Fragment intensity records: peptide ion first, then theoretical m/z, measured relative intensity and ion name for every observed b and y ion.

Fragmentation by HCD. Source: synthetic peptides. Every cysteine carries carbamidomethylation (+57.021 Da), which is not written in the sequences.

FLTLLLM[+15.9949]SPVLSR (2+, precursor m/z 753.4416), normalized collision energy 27
BEGIN PEAKS
(175.12,0.135) <y1>
(261.16,0.295) <b2>
(262.15,0.208) <y2>
(362.21,0.386) <b3>
(375.24,0.209) <y3>
(475.29,0.189) <b4>
(516.30,0.080) <y9++>
(571.36,0.397) <y5>
(588.38,0.266) <b5>
(623.37,0.071) <y11++>
(658.39,0.536) <y6>
(701.46,0.101) <b6>
(805.42,0.754) <y7>
(918.51,1.000) <y8>
(1031.59,0.589) <y9>
(1032.58,0.349) <b9>
(1144.68,0.156) <y10>
(1245.72,0.203) <y11>
END PEAKS

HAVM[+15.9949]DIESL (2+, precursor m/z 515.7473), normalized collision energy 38
BEGIN PEAKS
(110.07,0.264) <H immonium>
(132.10,0.611) <y1>
(209.10,0.571) <b2>
(219.13,0.608) <y2>
(228.11,0.168) <b4++>
(285.62,0.076) <b5++>
(308.17,0.369) <b3>
(342.16,0.010) <b6++>
(455.21,0.270) <b4>
(570.23,1.000) <b5>
(683.32,0.202) <b6>
(812.36,0.107) <b7>
END PEAKS

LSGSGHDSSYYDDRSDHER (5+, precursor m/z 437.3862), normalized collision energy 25
BEGIN PEAKS
(175.12,0.076) <y1>
(201.12,0.145) <b2>
(221.11,0.062) <y3++>
(267.13,0.035) <y6+++>
(304.16,0.025) <y2>
(305.47,0.225) <y7+++>
(398.17,0.168) <y9+++>
(400.19,0.097) <y6++>
(441.22,0.123) <y3>
(452.53,0.098) <y10+++>
(457.71,0.376) <y7++>
(481.54,0.018) <y11+++>
(514.21,0.168) <b14+++>
(515.22,0.610) <y8++>
(594.58,0.126) <y14+++>
(596.75,1.000) <y9++>
(613.58,0.140) <y15+++>
(642.59,0.484) <y16+++>
(661.60,0.574) <y17+++>
(678.28,0.234) <y10++>
(721.80,0.090) <y11++>
(765.32,0.059) <y12++>
(814.33,0.017) <b15++>
(822.83,0.075) <y13++>
END PEAKS

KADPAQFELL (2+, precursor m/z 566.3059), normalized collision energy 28
BEGIN PEAKS
(132.10,0.356) <y1>
(200.14,0.012) <b2>
(242.13,0.007) <b5++>
(245.19,0.493) <y2>
(306.16,0.080) <b6++>
(315.17,0.152) <b3>
(374.23,0.020) <y3>
(379.70,0.110) <b7++>
(444.22,0.262) <b8++>
(483.26,0.099) <b5>
(500.76,0.089) <b9++>
(521.30,0.035) <y4>
(611.31,0.449) <b6>
(649.36,0.011) <y5>
(758.38,0.276) <b7>
(817.45,0.030) <y7>
(887.43,1.000) <b8>
(1000.51,0.365) <b9>
END PEAKS

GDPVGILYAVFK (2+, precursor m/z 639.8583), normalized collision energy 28
BEGIN PEAKS
(147.11,0.028) <y1>
(173.06,0.033) <b2>
(270.11,0.204) <b3>
(294.18,0.100) <y2>
(369.18,0.068) <b4>
(393.25,0.047) <y3>
(426.20,0.080) <b5>
(464.29,0.062) <y4>
(505.31,0.004) <y9++>
(539.28,0.100) <b6>
(553.83,1.000) <y10++>
(611.35,0.008) <y11++>
(627.35,0.146) <y5>
(652.37,0.040) <b7>
(740.43,0.320) <y6>
(815.43,0.011) <b8>
(853.52,0.110) <y7>
(886.47,0.011) <b9>
(910.54,0.977) <y8>
(985.54,0.009) <b10>
(1009.61,0.170) <y9>
(1106.66,0.073) <y10>
(1132.60,0.003) <b11>
END PEAKS

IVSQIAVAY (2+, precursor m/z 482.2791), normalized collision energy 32
BEGIN PEAKS
(182.08,1.000) <y1>
(213.16,0.100) <b2>
(253.12,0.341) <y2>
(428.25,0.123) <b4>
(541.33,0.087) <b5>
(612.37,0.159) <b6>
END PEAKS